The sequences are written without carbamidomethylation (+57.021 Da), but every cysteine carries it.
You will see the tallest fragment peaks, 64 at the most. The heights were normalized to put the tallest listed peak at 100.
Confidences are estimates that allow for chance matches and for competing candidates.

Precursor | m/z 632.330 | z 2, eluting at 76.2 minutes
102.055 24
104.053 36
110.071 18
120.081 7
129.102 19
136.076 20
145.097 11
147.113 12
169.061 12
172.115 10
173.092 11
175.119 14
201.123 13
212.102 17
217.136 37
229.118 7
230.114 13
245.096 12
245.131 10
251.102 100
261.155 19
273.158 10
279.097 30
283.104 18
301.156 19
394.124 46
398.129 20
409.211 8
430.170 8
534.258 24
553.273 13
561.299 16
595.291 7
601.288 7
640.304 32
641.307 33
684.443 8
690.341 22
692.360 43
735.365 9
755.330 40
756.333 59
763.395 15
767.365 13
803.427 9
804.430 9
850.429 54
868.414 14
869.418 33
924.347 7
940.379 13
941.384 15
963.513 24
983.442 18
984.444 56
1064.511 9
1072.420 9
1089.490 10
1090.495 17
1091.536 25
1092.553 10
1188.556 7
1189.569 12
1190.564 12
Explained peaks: 147.113 (y1 +K) | 409.211 (y3 +DF) | 692.360 (y6 +PSV) | 763.395 (y7 +A) | 850.429 (y8 +S) | 963.513 (y9 +L) | 173.092 (b2 +AT) | 230.114 (b3 +G) | 129.102 (y1-H2O) | 212.102 (b3-H2O) | 145.097 (a2) | 120.081 (imm(F))
Proposed peptide: ATGALSAPSVDFK
ID confidence: 0.99
Chemical formula: C56H90N14O19 | Theoretical neutral mass: 1262.6507 Da | Share of listed intensity explained: 18% | Cleavages seen: 8 of 12 | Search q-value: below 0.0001 | Order not fixed by the main ion series: A1-T2, P8-V10, D11-F12
Probable co-eluting peptide: DYDLDSGSFSR (2+, m/z 631.27): 175.119 (y1) | 279.097 (b2) | 394.124 (b3) | 553.273 (y5) | 640.304 (y6) | 755.330 (y7) | 868.414 (y8) | 983.442 (y9)

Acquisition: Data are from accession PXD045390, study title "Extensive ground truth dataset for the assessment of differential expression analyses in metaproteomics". Digestion of the proteins employed trypsin. These are HCD spectra acquired on Orbitrap Exploris 480.